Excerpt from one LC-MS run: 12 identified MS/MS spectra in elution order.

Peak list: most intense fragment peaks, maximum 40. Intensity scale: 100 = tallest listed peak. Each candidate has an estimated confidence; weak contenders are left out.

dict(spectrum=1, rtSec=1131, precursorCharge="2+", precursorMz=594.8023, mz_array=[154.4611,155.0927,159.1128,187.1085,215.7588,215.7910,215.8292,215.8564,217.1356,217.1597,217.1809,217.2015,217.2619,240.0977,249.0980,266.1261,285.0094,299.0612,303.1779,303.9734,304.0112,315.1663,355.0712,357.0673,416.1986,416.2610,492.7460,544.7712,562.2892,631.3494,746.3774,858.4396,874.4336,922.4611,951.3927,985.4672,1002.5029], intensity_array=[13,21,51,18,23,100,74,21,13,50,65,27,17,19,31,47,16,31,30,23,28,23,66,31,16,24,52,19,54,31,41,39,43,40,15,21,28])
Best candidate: SVQQDSQIQR
Match confidence: 0.99
What each peak is: y2 303.1779, y3 416.2610, y5 631.3494, y6 746.3774, y7 874.4336, y8 1002.5029, b2 187.1085, b3 315.1663, y8-NH3 985.4672, y8-H2O 2+ 492.7460, a2 159.1128

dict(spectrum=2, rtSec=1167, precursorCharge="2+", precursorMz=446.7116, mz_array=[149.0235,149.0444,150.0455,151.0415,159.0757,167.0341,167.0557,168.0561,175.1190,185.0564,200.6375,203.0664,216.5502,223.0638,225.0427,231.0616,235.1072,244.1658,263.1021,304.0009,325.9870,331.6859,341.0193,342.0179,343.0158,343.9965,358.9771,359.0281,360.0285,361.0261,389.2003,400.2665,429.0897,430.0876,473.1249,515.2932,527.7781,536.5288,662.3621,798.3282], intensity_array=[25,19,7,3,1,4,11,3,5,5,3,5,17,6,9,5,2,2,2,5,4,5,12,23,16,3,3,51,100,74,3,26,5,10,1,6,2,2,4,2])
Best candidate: DDFDPKR
Match confidence: 0.90
What each peak is: y1 175.1190, y3 400.2665, y4 515.2932, y5 662.3621, y5 2+ 331.6859, y6 2+ 389.2003, b2 231.0616, a2 203.0664

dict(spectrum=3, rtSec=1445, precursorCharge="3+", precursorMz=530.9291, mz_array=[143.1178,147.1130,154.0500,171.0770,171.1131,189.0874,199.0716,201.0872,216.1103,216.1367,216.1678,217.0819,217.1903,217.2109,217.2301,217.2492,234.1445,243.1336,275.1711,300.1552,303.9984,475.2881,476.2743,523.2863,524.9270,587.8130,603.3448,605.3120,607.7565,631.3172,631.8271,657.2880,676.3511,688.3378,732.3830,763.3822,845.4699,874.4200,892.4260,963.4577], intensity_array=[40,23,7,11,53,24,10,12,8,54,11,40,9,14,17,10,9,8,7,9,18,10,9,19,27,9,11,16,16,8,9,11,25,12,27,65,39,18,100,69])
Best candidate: QSNSEANTREDVLK
Match confidence: 0.90
What each peak is: y1 147.1130, y5 603.3448, y9 2+ 523.2863, y10 2+ 587.8130, y11 2+ 631.3172, y12 2+ 688.3378, b2-NH3 199.0716, b11-H2O 2+ 607.7565, b12-H2O 2+ 657.2880, prec-H2O 3+ 524.9270
Likely also present: VAESAEELSK/2 at m/z 531.77, with b2 171.1131, y2 234.1445, b3 300.1552, y4 476.2743, y5 605.3120, y6 676.3511, y7 763.3822, y8 892.4260, y9 963.4577

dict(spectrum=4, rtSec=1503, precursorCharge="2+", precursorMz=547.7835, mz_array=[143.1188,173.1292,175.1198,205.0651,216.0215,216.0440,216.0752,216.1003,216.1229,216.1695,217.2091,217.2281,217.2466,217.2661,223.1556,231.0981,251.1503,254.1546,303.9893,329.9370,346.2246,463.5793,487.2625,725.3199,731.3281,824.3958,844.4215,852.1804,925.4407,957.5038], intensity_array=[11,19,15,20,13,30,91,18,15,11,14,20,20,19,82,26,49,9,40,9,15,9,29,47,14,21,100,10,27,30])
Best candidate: HILEDSPAGR
Match confidence: 0.99
What each peak is: y1 175.1198, y5 487.2625, y7 731.3281, y8 844.4215, y9 957.5038, b2 251.1503, b3-H2O 346.2246, a2 223.1556

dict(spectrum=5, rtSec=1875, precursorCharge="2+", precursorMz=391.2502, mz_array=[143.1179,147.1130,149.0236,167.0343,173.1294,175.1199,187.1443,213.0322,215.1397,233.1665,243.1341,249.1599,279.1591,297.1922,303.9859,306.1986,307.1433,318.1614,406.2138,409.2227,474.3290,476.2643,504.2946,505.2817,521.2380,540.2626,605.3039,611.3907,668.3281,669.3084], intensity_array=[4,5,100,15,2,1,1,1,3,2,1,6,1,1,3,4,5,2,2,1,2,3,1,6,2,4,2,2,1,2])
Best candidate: GIHTILK
Match confidence: 0.90
What each peak is: y1 147.1130, y4 474.3290, y5 611.3907, y5 2+ 306.1986, b4 409.2227, y5-H2O 2+ 297.1922, b5-H2O 504.2946, a2 143.1179

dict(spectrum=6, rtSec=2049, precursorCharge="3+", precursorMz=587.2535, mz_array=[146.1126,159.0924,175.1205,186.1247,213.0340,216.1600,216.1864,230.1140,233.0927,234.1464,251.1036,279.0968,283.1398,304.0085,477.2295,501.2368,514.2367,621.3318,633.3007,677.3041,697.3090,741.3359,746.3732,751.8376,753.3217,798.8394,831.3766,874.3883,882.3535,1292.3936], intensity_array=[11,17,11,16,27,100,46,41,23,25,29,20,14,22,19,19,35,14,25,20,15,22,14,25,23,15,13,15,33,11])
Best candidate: YDGKWEVEEM(ox)QDSK
Match confidence: 0.90
What each peak is: y2 234.1464, y4 477.2295, y6 753.3217, y7 882.3535, y12 2+ 741.3359, y13 2+ 798.8394, b2 279.0968, y4-H2O 2+ 230.1140, a2 251.1036, Imm-W 159.0924

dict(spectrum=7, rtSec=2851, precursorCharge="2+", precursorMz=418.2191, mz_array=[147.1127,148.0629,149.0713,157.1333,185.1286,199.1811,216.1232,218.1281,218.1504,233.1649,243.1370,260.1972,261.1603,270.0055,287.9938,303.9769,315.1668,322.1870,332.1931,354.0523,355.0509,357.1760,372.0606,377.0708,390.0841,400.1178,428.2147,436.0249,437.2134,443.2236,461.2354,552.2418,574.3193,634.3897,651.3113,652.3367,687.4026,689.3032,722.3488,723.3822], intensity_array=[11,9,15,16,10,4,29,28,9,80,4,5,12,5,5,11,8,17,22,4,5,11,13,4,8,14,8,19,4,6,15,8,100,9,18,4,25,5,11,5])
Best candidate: LAVDDFR
Match confidence: 0.85
Close rivals: anything else - 0.15
What each peak is: y2 322.1870, y3 437.2134, y4 552.2418, y5 651.3113, y6 722.3488, b2 185.1286, a2 157.1333

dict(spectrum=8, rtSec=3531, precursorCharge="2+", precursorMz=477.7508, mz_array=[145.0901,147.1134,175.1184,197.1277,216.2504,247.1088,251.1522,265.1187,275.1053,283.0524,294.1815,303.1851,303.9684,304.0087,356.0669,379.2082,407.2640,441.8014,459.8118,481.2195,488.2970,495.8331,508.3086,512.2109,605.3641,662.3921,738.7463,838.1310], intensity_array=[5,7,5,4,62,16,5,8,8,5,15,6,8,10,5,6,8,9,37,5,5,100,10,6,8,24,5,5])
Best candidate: EYGPTLFK
Match confidence: 0.99
What each peak is: y1 147.1134, y2 294.1815, y3 407.2640, y4 508.3086, y5 605.3641, y5 2+ 303.1851, y6 662.3921, b2-H2O 275.1053, a2 265.1187

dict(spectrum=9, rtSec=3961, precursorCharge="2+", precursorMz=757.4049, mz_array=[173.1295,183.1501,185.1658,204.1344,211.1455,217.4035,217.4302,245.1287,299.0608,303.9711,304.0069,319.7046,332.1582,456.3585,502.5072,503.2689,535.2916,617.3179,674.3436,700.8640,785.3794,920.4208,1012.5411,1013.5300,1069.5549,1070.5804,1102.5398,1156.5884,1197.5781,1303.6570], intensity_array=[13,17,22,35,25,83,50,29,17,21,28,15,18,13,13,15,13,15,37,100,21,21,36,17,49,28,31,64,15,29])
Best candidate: IPFSGPIQGGLQDGK
Match confidence: 0.99
What each peak is: y2 204.1344, y6 617.3179, y7 674.3436, y10 1012.5411, y11 1069.5549, y11 2+ 535.2916, y12 1156.5884, y13 1303.6570, y14 2+ 700.8640, b2 211.1455, y8-NH3 785.3794, a2 183.1501, int. PF 245.1287, int. PFS 332.1582

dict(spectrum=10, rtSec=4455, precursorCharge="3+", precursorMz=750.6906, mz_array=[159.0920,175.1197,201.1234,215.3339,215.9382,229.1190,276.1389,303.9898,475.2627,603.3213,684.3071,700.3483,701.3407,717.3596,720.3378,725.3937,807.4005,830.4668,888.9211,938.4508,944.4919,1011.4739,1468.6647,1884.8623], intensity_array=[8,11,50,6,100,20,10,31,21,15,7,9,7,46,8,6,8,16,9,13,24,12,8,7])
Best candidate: DLFNM(ox)KPEWENLNQSNVR
Match confidence: 0.90
What each peak is: y1 175.1197, y4 475.2627, y5 603.3213, y6 717.3596, y8 944.4919, y13 2+ 807.4005, y16 2+ 1011.4739, b2 229.1190, y6-NH3 700.3483, y12-NH3 1468.6647, a2 201.1234, int. M(ox)K 276.1389, Imm-W 159.0920

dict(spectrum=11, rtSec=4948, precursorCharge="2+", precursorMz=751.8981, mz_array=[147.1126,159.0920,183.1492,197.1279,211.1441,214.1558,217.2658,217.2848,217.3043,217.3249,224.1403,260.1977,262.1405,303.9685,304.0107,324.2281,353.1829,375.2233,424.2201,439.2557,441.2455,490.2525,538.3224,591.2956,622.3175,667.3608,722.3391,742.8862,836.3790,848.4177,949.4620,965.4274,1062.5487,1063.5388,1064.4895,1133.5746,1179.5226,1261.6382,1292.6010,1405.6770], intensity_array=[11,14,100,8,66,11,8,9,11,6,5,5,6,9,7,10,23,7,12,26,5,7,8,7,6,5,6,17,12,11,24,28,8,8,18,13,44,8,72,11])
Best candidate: QLQALTC(cam)DLEALK
Match confidence: 0.99
What each peak is: y1 147.1126, y2 260.1977, y7 848.4177, y8 949.4620, y9 1062.5487, y10 1133.5746, y11 1261.6382, b4 441.2455, y11-H2O 2+ 622.3175, b2-H2O 224.1403, b3-NH3 353.1829, b4-NH3 424.2201, a2 214.1558, prec-H2O 2+ 742.8862
Likely also present: PIIDVENMTDLDK/2 at m/z 751.87, with b2 211.1441, y2 262.1405, b3 324.2281, y3 375.2233, b4 439.2557, y4 490.2525, b5 538.3224, y5 591.2956, b6 667.3608, y6 722.3391, y7 836.3790, y8 965.4274, y9 1064.4895, y10 1179.5226, y11 1292.6010, y12 1405.6770

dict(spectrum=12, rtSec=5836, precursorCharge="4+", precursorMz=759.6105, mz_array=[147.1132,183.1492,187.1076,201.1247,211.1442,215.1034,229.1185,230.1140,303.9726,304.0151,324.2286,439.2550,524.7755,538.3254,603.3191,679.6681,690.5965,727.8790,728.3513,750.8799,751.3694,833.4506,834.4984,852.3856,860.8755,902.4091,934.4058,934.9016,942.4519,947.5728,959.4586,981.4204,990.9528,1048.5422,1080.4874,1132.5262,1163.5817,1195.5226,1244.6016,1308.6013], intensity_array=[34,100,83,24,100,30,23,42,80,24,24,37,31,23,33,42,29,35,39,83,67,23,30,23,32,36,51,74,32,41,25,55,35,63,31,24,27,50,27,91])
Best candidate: DVTQVQEAAILFDM(ox)IQDM(ox)HSQPVMEK
Match confidence: 0.85
Close rivals: anything else - 0.15
What each peak is: y1 147.1132, y5 603.3191, y14 2+ 860.8755, y15 2+ 934.4058, y16 2+ 990.9528, b2 215.1034, b9 942.4519, y15-CH4SO 2+ 902.4091, a2 187.1076, y15 2+ 13C 934.9016

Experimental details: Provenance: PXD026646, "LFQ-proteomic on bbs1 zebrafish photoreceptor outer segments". Biological source: Danio rerio. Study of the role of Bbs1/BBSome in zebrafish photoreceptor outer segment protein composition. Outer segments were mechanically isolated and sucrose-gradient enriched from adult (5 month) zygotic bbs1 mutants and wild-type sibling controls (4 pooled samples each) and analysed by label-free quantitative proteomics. Outer segments isolated from dissected retinae, sucrose gradient enrichment, iST kit digestion (trypsin), iRT spike-in; nanoLC C18 (M-Class) on Q Exactive HF-X, DDA top20 HCD, label-free quantification. Sample conditions: material: photoreceptor outer segments (retina); genotype: bbs1 knockout; time: adult, 5 months; extract: sucrose gradient enriched outer segments. Digest: trypsin. Which fragmentation method? HCD.